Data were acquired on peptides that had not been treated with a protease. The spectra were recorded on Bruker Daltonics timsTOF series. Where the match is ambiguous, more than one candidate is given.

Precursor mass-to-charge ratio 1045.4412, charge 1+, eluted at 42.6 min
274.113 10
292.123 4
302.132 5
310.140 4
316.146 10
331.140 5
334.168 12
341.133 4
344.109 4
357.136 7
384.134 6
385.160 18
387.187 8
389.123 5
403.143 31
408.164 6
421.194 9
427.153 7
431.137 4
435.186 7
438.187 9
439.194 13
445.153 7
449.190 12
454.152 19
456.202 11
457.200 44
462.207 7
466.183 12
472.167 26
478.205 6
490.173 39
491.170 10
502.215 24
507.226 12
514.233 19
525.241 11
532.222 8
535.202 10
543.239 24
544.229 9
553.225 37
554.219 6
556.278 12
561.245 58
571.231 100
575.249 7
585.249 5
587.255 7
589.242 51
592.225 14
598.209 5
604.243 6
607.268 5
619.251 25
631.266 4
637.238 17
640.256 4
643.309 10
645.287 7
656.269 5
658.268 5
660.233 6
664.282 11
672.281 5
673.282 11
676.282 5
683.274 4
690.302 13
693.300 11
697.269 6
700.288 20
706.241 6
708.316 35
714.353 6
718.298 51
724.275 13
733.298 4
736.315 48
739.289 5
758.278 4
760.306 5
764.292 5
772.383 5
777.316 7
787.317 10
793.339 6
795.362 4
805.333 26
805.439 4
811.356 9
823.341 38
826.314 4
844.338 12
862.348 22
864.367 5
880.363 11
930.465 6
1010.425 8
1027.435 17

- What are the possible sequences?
  SEADSVFSGF [very strong]

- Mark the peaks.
  310.140 -> y3 +SGF | 457.200 -> y4 +F | 556.278 -> y5 +V | 643.309 -> y6 +S | 403.143 -> b4 | 490.173 -> b5 +S | 589.242 -> b6 +V | 736.315 -> b7 +F | 823.341 -> b8 +S | 880.363 -> b9 +G | 292.123 -> y3-H2O | 439.194 -> y4-H2O | 811.356 -> y8-H2O | 472.167 -> b5-H2O | 571.231 -> b6-H2O | 718.298 -> b7-H2O | 805.333 -> b8-H2O | 862.348 -> b9-H2O | 561.245 -> a6 | 708.316 -> a7 | 1027.435 -> precursor-H2O | 302.132 -> DSV internal | 334.168 -> SVF internal | 491.170 -> b5 13C

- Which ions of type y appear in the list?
  y3, y4, y5 and y6.